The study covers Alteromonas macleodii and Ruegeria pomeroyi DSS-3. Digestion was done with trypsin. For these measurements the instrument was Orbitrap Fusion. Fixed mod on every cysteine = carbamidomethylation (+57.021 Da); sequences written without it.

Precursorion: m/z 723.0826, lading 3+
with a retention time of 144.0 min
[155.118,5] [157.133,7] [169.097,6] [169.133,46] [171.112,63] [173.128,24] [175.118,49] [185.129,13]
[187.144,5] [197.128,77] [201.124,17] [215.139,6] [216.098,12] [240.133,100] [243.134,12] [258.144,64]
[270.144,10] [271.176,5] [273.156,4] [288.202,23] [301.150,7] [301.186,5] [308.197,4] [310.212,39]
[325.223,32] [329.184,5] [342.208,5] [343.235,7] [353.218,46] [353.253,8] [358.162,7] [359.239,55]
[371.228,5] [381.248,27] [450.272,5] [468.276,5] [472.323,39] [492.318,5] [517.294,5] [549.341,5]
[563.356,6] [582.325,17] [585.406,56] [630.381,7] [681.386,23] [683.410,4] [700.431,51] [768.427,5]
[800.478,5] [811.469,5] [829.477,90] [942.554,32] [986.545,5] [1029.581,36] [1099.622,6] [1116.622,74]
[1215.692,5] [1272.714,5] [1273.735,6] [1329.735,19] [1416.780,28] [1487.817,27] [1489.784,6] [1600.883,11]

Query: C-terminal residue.
R, that is, arginine.

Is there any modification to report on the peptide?
No, there is none to report.

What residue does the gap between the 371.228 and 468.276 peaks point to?
Measured gap 97.048 versus residue mass 97.053: a match to proline (P).

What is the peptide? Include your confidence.
- AVSIPVIASGGVSSLEDLIALR 99%

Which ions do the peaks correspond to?
157.133 int. IA-CO, 169.133 int. PV-CO, 171.112 b(2), 173.128 int. SI-CO, 175.118 y(1), 185.129 int. IA, 197.128 int. PV, 201.124 int. SI, 215.139 int. LE-CO, 240.133 b(3)-H2O, 243.134 int. LE, 258.144 b(3), 271.176 y(2)-NH3, 288.202 y(2), 301.150 int. SGGV, 310.212 int. IPV, 343.235 a(4), 353.218 b(4)-H2O, 358.162 int. LED, 359.239 y(3), 371.228 b(4), 381.248 int. PVIA, 450.272 b(5)-H2O, 468.276 b(5), 472.323 y(4), 549.341 b(6)-H2O, 585.406 y(5), 683.410 y(6)-NH3, 700.431 y(6), 811.469 y(7)-H2O, 829.477 y(7), 942.554 y(8), 1029.581 y(9), 1116.622 y(10), 1215.692 y(11), 1272.714 y(12), 1329.735 y(13), 1600.883 y(16)
Likely co-fragmented peptide: SAGIVVADSPATLGEAVLEAIGK [z=3] - 216.098 b(3), 329.184 b(4), 517.294 y(5), 630.381 y(6), 986.545 y(10)